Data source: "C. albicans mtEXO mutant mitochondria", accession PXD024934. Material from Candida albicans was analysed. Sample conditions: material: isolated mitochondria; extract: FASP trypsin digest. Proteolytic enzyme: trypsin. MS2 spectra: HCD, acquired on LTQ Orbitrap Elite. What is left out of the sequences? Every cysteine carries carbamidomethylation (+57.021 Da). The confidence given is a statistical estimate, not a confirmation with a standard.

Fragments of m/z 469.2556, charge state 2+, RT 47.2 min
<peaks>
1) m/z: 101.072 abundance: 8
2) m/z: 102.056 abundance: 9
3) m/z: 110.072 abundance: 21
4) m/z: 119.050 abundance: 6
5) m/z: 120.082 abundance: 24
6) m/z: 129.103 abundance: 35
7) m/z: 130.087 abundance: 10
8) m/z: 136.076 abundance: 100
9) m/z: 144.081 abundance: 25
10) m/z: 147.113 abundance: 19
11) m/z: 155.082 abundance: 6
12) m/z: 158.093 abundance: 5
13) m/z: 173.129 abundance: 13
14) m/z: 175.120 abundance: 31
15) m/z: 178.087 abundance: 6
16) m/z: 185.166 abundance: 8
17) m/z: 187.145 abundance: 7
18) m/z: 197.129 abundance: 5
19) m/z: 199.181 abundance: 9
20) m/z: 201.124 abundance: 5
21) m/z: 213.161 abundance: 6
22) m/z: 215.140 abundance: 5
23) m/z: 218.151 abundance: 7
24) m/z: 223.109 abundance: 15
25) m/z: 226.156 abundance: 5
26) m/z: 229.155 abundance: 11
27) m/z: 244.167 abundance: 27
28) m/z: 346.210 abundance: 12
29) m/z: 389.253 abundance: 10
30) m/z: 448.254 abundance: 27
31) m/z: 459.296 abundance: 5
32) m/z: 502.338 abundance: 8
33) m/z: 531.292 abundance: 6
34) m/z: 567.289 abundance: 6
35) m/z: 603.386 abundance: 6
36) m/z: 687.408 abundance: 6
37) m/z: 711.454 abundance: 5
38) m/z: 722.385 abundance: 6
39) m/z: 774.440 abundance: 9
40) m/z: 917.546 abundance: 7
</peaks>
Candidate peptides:
1. YSDLIGAAK	almost certain, 99%
Mods: none; Monoisotopic mass: 936.4916 Da; Error: +5.3 ppm; Intensity explained: 41%; Cleavages seen: 6 of 8; Protein match: Clathrin heavy chain (CHC1, A0A1D8PPS9); Organism: Candida albicans; Measured neutral mass: 936.497 Da; Residues whose order the peaks leave open: D3-L4, G6-A7
Assigned peaks:
- 136.076: Y immonium
- 129.103: y1-H2O
- 147.113: y1
- 223.109: a2
- 346.210: y4
- 130.087: y1-NH3
- 774.440: y8
- 218.151: y2
- 687.408: y7
- 459.296: y5
- 201.124: y2-NH3